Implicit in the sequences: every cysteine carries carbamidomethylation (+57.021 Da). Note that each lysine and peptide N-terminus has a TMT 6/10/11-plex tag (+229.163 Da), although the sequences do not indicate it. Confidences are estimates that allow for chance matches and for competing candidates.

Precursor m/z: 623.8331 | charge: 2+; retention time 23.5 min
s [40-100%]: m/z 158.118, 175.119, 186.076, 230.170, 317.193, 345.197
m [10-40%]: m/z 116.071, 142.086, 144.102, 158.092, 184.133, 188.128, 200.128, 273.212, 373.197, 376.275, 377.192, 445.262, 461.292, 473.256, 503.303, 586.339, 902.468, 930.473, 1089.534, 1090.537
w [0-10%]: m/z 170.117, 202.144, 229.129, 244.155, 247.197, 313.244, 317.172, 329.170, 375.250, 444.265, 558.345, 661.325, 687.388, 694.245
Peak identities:
mz,ion
175.119,y1
317.193,y3
661.325,y7
902.468,y9
345.197,b1
473.256,b2
586.339,b3
687.388,b4
930.473,b7
158.092,y1-NH3
229.129,y2-NH3
445.262,a2
558.345,a3
230.170,tag ion
Peptide call: DQITAGN(deam)AAR (confidence 99%)
PTMs: deamidation on N7
Elemental formula: C48[13C]4H88N15[15N]O19
Bonds covered: 6 of 9
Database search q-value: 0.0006
Neutral mass: 1245.652 Da
Residues the ladder does not order: A5-N7

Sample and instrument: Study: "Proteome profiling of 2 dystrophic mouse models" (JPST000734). Organism: Mus musculus. enzyme=trypsin. Mass spectrometer Q Exactive, fragmentation HCD.